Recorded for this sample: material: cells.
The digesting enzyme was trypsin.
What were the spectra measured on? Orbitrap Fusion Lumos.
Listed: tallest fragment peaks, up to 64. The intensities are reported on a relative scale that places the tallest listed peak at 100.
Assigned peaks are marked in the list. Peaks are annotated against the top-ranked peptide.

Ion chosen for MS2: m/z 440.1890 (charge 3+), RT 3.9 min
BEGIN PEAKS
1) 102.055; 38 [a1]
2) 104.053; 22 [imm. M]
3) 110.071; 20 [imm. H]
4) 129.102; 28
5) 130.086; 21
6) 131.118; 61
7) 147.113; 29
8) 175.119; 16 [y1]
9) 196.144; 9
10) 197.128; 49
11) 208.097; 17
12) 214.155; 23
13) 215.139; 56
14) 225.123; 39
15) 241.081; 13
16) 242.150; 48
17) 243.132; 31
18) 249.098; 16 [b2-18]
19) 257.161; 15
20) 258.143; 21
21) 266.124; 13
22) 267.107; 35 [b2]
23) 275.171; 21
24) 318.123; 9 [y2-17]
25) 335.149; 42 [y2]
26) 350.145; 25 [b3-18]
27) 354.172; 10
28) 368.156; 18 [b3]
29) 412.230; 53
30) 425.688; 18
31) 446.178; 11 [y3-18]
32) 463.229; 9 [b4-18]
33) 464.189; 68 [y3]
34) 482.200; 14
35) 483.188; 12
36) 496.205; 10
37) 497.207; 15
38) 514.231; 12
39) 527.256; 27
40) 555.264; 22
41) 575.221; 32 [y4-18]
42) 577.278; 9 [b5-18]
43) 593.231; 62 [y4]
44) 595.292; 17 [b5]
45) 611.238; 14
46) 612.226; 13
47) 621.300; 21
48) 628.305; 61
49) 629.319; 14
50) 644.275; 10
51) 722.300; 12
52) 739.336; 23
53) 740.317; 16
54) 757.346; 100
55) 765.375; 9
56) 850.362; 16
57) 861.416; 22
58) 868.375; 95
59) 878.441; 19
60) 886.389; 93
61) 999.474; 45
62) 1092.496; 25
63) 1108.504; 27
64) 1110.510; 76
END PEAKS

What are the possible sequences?
EHTINMEEC[Carbamidomethyl]R [99%]

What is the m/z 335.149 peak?
The ion at m/z 335.149 is y2, corresponding to the last 2 residues (CR), charge 1+.

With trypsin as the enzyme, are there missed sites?
It has none.